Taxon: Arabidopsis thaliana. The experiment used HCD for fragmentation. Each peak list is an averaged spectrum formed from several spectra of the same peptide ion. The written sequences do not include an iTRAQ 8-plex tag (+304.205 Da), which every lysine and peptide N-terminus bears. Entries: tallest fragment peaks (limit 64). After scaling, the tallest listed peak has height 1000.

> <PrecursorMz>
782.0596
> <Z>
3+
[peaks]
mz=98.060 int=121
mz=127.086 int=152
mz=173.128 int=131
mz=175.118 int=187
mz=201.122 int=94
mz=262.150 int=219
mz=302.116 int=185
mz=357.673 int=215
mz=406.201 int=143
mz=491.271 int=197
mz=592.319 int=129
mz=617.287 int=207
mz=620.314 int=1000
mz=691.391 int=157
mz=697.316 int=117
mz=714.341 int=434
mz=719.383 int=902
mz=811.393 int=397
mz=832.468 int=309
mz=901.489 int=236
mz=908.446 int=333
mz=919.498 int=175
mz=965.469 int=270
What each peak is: 175.118 y1 +R, 262.150 y2 +S, 617.287 y5 +PEE, 714.341 y6 +P, 357.673 y6++, 811.393 y7 +P, 406.201 y7++, 908.446 y8 +P, 965.469 y9 +G, 491.271 b2 +GE, 620.314 b3 +E, 719.383 b4 +V, 832.468 b5 +I, 919.498 b6 +S, 697.316 y6-NH3, 901.489 b6-H2O, 592.319 a3, 691.391 a4, 173.128 internal IS-CO, 201.122 internal IS
Sequences that fit: {"GEEVISMTVEGPPPPEESR": "very high, 99%"}
PTMs: only the fixed ones | Molecular formula: C93[13C]7H162N25[15N]O36S | Monoisotopic mass: 2343.1571 Da | Share of listed intensity explained: 93% | Bonds covered: 12 of 18 | Order taken from the database: G1-E2, M7-E10, P15-E17